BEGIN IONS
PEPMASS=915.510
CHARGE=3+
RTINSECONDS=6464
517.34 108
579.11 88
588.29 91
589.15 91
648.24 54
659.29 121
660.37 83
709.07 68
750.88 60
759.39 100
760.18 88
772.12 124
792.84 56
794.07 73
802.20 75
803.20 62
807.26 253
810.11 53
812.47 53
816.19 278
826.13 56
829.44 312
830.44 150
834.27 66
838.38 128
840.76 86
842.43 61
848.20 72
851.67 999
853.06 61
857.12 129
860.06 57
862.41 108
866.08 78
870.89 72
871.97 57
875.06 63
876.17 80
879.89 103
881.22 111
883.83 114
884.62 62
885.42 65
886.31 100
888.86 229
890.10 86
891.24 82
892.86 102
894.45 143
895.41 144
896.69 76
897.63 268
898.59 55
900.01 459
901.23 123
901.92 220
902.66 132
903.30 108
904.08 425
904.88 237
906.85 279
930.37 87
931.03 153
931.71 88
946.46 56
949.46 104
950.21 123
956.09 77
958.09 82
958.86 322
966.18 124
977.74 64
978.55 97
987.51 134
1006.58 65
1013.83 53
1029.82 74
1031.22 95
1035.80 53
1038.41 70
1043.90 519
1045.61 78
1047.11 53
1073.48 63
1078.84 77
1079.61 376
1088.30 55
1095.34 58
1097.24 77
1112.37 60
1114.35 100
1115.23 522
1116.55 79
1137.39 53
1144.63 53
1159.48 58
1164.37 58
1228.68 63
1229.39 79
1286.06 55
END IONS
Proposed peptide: (tmt)-IHVPAPELQSDTIAITGLAANLDR
Reliability: 99%
Next best: none
Modifications: a TMT 6/10/11-plex tag on the N-terminus; Elemental formula: C118[13C]4H203N32[15N]O38; Monoisotopic mass: 2743.5071 Da; Intensity explained: 28%; Cleavages seen: 9 of 23; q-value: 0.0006; From protein: Vigilin (Hdlbp, Q8VDJ3); Protein's organism: Mus musculus
Peaks accounted for:
| m/z | ion |
|---|---|
| 851.67 | b14^2 |
| 1043.90 | b18^2 |
| 1079.61 | b19^2 |
| 958.86 | b16^2 |
| 829.44 | y8 |
| 816.19 | b13^2 |
| 830.44 | y8 M+1 |
| 987.51 | b17^2 |
| 659.29 | y6 |
| 517.34 | y4 |
| 759.39 | b12^2 |
| 588.29 | y5 |
| 930.37 | y9 |

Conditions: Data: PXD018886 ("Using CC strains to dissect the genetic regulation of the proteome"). This sample is of Mus musculus origin. The sample: material: liver; strain: Collaborative Cross inbred strains (mixed); mixed: 10 Collaborative Cross mice of both sexes plus pooled reference channel. The proteins had been digested by trypsin. Fragmentation: CID; instrument: Orbitrap Fusion Lumos. Low-resolution MS/MS; allow 0.5 m/z on fragment masses.